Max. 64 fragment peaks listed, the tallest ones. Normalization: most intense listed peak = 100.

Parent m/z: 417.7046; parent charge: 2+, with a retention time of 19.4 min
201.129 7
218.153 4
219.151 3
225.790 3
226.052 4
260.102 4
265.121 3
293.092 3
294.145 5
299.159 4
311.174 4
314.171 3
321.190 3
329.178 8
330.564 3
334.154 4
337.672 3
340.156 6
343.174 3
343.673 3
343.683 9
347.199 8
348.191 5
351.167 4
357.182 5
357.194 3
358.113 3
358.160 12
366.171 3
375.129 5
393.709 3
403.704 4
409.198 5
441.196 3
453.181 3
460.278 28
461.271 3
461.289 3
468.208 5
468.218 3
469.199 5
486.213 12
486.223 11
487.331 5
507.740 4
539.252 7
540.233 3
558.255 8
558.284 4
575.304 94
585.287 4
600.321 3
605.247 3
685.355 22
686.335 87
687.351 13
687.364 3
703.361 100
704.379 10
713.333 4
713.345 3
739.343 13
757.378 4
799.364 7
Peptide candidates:
* MENIEAK, strong, 90%
Modifications: none; Calculated mass: 833.3953 Da; Precursor mass error: -0.8 ppm; Matched intensity: 47%; Cleavages seen: 4 of 6; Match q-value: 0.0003; Protein: peptide-methionine (R)-S-oxide reductase (msrB, A0A3M7LDZ4); Residues: 1-7; Neutral mass: 833.395 Da; Residues the ladder does not order: E2-N3, A6-K7
Labelled peaks: 218.153 -> y2, 314.171 -> IEA internal, 329.178 -> y3-H2O, 343.174 -> y6-H2O 2+, 343.673 -> y6-NH3 2+, 347.199 -> y3, 358.113 -> b3-NH3, 375.129 -> b3, 409.198 -> precursor-NH3 2+, 460.278 -> y4, 486.223 -> ENIE internal, 685.355 -> y6-H2O, 686.335 -> y6-NH3, 703.361 -> y6

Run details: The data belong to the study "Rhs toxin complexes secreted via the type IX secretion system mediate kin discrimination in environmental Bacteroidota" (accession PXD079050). Biological source: Chryseobacterium nematophagum. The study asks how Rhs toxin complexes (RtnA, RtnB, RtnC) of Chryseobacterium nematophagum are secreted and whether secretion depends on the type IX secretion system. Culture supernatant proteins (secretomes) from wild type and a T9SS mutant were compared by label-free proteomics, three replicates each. Recorded for this sample: material: culture supernatant (secreted proteins); genotype: wild type; time: overnight culture; extract: TCA precipitation. Enzyme: trypsin. Run on timsTOF HT.